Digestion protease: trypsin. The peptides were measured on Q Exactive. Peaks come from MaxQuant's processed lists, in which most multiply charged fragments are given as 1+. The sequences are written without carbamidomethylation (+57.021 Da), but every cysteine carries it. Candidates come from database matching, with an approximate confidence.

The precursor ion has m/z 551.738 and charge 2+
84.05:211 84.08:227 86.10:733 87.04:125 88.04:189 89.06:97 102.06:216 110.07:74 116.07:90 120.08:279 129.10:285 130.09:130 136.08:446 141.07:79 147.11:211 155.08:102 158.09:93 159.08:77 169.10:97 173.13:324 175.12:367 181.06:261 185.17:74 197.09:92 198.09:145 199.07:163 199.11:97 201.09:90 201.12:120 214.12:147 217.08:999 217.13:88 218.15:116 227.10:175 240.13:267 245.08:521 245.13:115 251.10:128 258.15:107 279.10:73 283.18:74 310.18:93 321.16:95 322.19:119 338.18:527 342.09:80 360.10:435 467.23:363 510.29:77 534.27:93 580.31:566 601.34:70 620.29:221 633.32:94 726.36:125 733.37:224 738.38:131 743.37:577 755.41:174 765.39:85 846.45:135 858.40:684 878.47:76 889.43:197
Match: DEDYIEYR [near certain]
Modified residues: none; Calculated monoisotopic mass: 1101.4615 Da; Intensity explained: 54%; Backbone bonds with an ion: 6 of 7; Peptide ends: one end was not made by the enzyme; Stretches of unproven order: D1-E2
Marked peaks:
217.08: a2
86.10: immonium L/I
858.40: y6
743.37: y5
580.31: y4
338.18: y2
245.08: b2
136.08: immonium Y
360.10: b3
175.12: y1
467.23: y3
102.06: immonium E
84.05: immonium E-H2O
88.04: a1
251.10: internal DY-CO
321.16: y2-NH3
158.09: y1-NH3
342.09: b3-H2O
279.10: internal DY